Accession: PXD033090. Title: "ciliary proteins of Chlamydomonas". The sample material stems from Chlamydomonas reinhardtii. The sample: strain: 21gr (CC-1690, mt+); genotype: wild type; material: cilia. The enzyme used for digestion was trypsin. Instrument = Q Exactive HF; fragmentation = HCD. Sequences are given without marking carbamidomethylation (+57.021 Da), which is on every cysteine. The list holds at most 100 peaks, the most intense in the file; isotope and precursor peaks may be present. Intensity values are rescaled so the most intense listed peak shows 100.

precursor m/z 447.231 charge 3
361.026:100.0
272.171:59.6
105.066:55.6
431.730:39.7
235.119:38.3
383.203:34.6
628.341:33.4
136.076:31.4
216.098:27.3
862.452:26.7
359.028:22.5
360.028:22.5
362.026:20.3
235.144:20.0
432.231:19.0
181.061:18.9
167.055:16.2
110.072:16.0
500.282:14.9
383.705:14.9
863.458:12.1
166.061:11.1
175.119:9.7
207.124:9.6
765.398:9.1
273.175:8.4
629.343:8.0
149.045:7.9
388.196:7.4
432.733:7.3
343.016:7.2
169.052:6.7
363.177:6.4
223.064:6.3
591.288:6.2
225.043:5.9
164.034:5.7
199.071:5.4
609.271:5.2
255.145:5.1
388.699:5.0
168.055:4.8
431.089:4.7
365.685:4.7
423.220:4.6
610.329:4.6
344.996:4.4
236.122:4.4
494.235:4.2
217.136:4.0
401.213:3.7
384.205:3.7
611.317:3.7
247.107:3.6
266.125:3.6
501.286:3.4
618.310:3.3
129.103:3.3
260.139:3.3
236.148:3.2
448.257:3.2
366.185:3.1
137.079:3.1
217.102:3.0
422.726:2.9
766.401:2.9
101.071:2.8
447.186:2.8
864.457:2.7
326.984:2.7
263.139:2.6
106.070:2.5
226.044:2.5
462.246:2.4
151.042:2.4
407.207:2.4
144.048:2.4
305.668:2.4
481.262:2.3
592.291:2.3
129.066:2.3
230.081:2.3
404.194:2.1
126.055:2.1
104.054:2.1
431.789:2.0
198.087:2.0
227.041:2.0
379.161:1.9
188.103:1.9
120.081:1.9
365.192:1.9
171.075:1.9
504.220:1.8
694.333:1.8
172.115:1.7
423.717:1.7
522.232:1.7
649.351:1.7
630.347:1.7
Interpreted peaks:
ion	m/z
y1 +R	175.12
y2 +P	272.17
y3 +E	401.21
y4 +V	500.28
y5 +Q	628.34
y6 +H	765.40
y6(2+)	383.20
y7 +P	862.45
y7(2+)	431.73
y8(2+) +V	481.26
b2 +SQ	216.10
b3 +Y	379.16
y2-NH3	255.15
y5-H2O	610.33
y5-NH3	611.32
y5-H2O(2+)	305.67
y7-H2O(2+)	422.73
y7-NH3(2+)	423.22
y10-NH3(2+)	618.31
b2-H2O	198.09
b2-NH3	199.07
b6-H2O	694.33
a2	188.10
int(PH-CO)	207.12
int(PH)	235.12
int(YV-CO)	235.14
int(YV)	263.14
int(HQ)	266.13
int(PHQ)	363.18
int(HQV)	365.19
int(VPHQ)	462.25
int(HQVE)	494.24
int(PHQVE)	591.29
imm(Q)	101.07
imm(H)	110.07
imm(Y)	136.08
imm(Y) 13C	137.08
b2 13C	217.10
int(PH) 13C	236.12
int(YV-CO) 13C	236.15
y2 13C	273.18
y6(2+) 13C	383.71
y6(2+) 13C2	384.21
y7-NH3(2+) 13C	423.72
y7(2+) 13C	432.23
y7(2+) 13C2	432.73
y4 13C	501.29
int(PHQVE) 13C	592.29
y5 13C	629.34
y5 13C2	630.35
y6 13C	766.40
y7 13C	863.46
y7 13C2	864.46
Best hit: SQYVPHQVEPR - near certain
Theoretical neutral mass: 1338.6680 Da; Explained intensity: 57%; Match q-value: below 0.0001; Protein's organism: Chlamydomonas reinhardtii; Precursor neutral mass: 1338.671 Da